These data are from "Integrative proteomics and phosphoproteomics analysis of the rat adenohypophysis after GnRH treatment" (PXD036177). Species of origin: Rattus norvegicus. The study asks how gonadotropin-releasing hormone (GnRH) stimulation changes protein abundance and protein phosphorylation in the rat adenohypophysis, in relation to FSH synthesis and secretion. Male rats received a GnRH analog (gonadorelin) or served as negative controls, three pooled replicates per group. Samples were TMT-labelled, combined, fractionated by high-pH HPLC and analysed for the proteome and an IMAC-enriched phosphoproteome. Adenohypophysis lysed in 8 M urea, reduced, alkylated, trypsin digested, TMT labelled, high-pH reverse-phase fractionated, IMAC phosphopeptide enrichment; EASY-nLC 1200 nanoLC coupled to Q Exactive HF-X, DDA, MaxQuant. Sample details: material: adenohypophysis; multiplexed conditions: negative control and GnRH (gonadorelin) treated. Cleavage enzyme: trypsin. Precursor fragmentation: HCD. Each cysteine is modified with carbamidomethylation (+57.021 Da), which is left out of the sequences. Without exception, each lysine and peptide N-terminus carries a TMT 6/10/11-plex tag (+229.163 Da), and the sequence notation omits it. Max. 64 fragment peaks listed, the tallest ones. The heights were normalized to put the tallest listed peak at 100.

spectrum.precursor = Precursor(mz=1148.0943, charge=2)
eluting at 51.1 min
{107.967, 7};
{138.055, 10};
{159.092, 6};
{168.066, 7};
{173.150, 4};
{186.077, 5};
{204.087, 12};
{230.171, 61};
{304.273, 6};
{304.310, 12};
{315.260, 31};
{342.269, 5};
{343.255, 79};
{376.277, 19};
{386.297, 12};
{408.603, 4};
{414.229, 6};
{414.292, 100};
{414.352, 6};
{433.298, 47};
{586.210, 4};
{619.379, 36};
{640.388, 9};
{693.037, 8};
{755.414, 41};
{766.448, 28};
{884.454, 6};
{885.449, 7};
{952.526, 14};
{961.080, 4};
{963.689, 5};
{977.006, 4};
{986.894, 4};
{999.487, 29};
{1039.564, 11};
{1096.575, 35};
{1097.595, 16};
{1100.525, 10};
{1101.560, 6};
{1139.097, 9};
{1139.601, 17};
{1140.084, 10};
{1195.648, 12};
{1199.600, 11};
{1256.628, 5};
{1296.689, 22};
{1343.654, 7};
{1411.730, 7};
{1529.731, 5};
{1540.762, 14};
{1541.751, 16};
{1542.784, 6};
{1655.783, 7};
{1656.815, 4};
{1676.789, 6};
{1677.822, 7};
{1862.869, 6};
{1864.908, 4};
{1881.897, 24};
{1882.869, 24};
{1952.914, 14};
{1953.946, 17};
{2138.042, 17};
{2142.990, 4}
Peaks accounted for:
* 376.277 = y1
* 433.298 = y2
* 619.379 = y3
* 766.448 = y4
* 952.526 = y5
* 1039.564 = y6
* 1096.575 = y7
* 1195.648 = y8
* 1296.689 = y9
* 1411.730 = y10
* 1540.762 = y11
* 1655.783 = y12
* 1881.897 = y14
* 1952.914 = y15
* 343.255 = b1
* 414.292 = b2
* 640.388 = b4
* 755.414 = b5
* 884.454 = b6
* 999.487 = b7
* 1100.525 = b8
* 1199.600 = b9
* 1256.628 = b10
* 1343.654 = b11
* 1529.731 = b12
* 1676.789 = b13
* 1862.869 = b14
* 315.260 = a1
* 386.297 = a2
* 1139.097 = p-H2O++
* 159.092 = imm(W)
* 230.171 = intact tag
* 1139.601 = p-H2O++ M+1
ID: IAPEDEDTVGSWFWGK - 99%
Elemental formula: C101[13C]8H157N21[15N]2O31 | Theoretical neutral mass: 2294.1625 Da | Share of listed intensity explained: 75% | Bond coverage: 14 of 15 | Protein's organism: Rattus norvegicus | Stretches of unproven order: P3-E4